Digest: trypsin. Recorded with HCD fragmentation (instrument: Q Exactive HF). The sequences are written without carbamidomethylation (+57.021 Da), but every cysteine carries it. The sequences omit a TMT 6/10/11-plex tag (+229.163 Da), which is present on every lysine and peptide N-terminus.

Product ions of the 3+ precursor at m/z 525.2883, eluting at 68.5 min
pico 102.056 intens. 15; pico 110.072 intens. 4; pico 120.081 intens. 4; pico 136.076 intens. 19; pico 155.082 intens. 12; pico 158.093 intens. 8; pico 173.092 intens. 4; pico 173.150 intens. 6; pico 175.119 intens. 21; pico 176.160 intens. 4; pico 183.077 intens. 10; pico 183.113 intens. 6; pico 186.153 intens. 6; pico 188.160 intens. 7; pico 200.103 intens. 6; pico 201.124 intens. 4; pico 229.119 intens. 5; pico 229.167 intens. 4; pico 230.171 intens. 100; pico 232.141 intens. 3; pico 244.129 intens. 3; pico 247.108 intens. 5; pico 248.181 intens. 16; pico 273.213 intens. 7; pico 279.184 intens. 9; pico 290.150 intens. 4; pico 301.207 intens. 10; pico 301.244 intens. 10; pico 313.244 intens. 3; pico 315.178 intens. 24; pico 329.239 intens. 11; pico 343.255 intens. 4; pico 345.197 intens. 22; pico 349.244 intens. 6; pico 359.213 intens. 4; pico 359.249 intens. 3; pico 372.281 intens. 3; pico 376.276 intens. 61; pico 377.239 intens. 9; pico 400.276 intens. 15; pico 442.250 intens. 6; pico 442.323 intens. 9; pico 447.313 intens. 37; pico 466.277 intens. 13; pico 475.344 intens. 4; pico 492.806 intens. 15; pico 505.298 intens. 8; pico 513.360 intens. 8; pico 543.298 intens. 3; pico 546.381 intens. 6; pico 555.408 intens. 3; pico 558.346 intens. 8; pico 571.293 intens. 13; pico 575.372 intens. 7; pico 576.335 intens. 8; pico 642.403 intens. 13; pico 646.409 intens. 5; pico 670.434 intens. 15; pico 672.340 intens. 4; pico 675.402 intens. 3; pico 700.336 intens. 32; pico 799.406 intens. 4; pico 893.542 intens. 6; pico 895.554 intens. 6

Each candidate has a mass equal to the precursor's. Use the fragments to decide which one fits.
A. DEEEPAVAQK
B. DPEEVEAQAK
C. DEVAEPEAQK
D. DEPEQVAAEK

Answer: B (DPEEVEAQAK). Tally of matched b and y ions: 3 for A, 9 for B, 3 for C and 4 for D.

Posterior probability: 0.99
Peak annotations:
102.056: imm E
230.171: whole tag
345.197: b_1+
359.249: y_1-NH3+
376.276: y_1+
442.250: b_2+
447.313: y_2+
543.298: a_3+
558.346: y_3-NH3+
571.293: b_3+
575.372: y_3+
646.409: y_4+
672.340: a_4+
700.336: b_4+
799.406: b_5+